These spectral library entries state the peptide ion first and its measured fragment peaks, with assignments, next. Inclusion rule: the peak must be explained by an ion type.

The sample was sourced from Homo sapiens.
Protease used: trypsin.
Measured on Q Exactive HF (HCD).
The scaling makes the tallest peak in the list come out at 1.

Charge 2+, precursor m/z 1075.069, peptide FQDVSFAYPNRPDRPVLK
<pre>
276.134;0.05 = b2
391.162;0.11 = b3
456.318;0.12 = y4
595.393;0.06 = y5-NH3
596.356;0.05 = y10(2+)
612.419;1.00 = y5
824.504;0.12 = y7
830.461;0.05 = y14(2+)
847.413;0.24 = b14(2+)
871.475;0.10 = y15-NH3(2+)
879.987;0.90 = y15(2+)
937.496;0.09 = y16(2+)
937.995;0.12 = y16(2+) iso1
945.465;0.09 = b16(2+)
993.503;0.04 = b17-NH3(2+)
1002.021;0.11 = b17(2+)
1002.522;0.16 = b17(2+) iso1
1066.067;0.32 = parent-H2O(2+)
1066.557;0.94 = parent-NH3(2+)
1174.672;0.20 = y10-NH3
1325.630;0.10 = b11
1337.747;0.05 = y11-NH3
1354.736;0.05 = y11
1408.791;0.05 = y12-NH3
1537.714;0.91 = b13
1642.882;0.08 = y14-NH3
</pre>
Posterior probability: 0.99

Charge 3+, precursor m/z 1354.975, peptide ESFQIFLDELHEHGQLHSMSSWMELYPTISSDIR
<pre>
288.203;0.67 = y2
346.140;0.09 = b3-H2O
474.198;0.11 = b4-H2O
492.211;0.18 = b4
577.295;0.17 = y5
587.283;0.09 = b5-H2O
605.294;0.13 = b5
888.479;1.00 = y8
1051.544;0.48 = y9
1164.629;0.27 = y10
1293.669;0.27 = y11
1343.634;0.13 = y23-H2O(2+)
1349.302;0.24 = parent-NH3(3+)
1421.164;0.10 = y24(2+)
1424.713;0.26 = y12
1441.653;0.10 = b24-NH3(2+)
1450.153;0.12 = b24(2+)
1488.722;0.10 = b12
1506.701;0.11 = b25(2+)
1579.723;0.11 = b26-NH3(2+)
1588.225;0.11 = b26(2+)
1588.725;0.24 = b26(2+) iso1
1599.740;0.14 = y27(2+)
1610.793;0.16 = y13
1656.274;0.12 = y28(2+)
1697.827;0.15 = y14
1729.804;0.20 = y29(2+)
1730.314;0.50 = y29(2+) iso1
1784.863;0.21 = y15
1915.909;0.10 = y16
1923.943;0.10 = b16
2002.948;0.20 = y17
</pre>
Posterior probability: 0.99

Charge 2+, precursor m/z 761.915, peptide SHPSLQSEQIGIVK
<pre>
110.072;0.91 = immonium H
129.103;0.28 = y1-H2O
130.086;0.06 = y1-NH3
147.113;0.14 = y1
197.103;0.13 = a2
225.099;1.00 = b2
246.182;0.09 = y2
416.287;0.06 = y4
426.232;0.06 = internal PSLQ
649.870;0.24 = y12(2+)
873.510;0.11 = y8
1001.565;0.08 = y9
1164.570;0.09 = b11
1277.647;0.06 = b12
1298.736;0.79 = y12
</pre>
Posterior probability: 0.99